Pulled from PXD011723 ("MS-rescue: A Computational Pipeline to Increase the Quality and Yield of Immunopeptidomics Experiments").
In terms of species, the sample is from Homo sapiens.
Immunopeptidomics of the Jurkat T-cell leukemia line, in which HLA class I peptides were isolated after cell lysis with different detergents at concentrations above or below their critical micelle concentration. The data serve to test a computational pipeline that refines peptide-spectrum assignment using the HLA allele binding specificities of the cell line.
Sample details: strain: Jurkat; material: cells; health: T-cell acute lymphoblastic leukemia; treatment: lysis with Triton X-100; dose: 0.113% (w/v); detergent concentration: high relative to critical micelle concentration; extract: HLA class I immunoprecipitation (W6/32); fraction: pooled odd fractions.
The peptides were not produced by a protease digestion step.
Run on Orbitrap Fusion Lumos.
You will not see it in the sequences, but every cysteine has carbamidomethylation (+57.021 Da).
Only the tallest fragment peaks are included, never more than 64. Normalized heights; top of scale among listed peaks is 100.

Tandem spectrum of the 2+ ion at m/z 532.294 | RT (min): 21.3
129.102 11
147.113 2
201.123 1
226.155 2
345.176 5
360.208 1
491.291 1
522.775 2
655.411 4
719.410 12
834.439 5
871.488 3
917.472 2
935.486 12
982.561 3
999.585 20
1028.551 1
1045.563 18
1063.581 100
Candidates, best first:
* KTDPKM[+15.9949]LSK | 99%
Modified residues: oxidation on M6
Share of listed intensity explained: 76%
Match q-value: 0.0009
Stretches of unproven order: P4-S8
Ions assigned: y(1) +K 147.113 | y(6) 719.410 | y(6) 2+ 360.208 | y(7) +D 834.439 | y(8) +T 935.486 | b(3) +KTD 345.176 | b(8) 917.472 | y(1)-H2O 129.102 | y(6)-CH4SO 655.411 | y(8)-CH4SO 871.488 | parent 1063.581